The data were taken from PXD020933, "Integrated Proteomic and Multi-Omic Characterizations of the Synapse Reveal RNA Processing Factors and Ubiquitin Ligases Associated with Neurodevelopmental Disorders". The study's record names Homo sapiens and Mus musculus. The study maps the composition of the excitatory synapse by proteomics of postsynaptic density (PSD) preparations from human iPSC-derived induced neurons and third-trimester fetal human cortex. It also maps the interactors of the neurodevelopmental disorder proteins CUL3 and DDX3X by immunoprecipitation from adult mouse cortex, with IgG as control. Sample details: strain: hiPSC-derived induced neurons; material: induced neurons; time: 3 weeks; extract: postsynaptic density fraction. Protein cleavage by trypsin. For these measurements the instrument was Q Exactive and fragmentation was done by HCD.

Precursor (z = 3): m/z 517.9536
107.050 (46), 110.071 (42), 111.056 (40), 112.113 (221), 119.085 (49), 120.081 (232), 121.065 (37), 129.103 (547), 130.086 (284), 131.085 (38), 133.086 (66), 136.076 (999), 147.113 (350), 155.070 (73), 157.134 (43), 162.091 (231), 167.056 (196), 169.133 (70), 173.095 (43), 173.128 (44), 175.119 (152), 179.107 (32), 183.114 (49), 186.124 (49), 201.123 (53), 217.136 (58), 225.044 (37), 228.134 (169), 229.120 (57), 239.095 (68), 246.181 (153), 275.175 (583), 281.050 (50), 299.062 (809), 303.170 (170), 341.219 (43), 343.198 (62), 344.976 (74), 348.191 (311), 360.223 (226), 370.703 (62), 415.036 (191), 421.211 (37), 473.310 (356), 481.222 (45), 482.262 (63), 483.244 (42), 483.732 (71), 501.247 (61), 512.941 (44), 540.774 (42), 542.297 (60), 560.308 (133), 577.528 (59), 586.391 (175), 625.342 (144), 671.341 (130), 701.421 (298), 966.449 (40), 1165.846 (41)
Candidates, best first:
1. [Delta:H(2)C(2)]-YLKEYQDLLNVK	0.85
Modifications: an acetaldehyde adduct on the N-terminus
Error: +2.9 ppm
Matched intensity: 59%
Cleavages seen: 8 of 11
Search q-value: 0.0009
Observed mass: 1550.839 Da
Peaks accounted for:
129.10 → y(1)-H2O
130.09 → y(1)-NH3
136.08 → immonium Y
147.11 → y(1)
162.09 → a(1)
201.12 → internal-DL-CO
228.13 → internal-LN
229.12 → internal-DL
246.18 → y(2)
275.18 → a(2)
303.17 → b(2)
341.22 → internal-LLN
343.20 → y(3)-NH3
360.22 → y(3)
421.21 → internal-KEY
473.31 → y(4)
483.73 → b(7)^2
542.30 → b(4)-H2O
560.31 → b(4)
586.39 → y(5)
625.34 → y(10)^2
701.42 → y(6)
966.45 → b(7)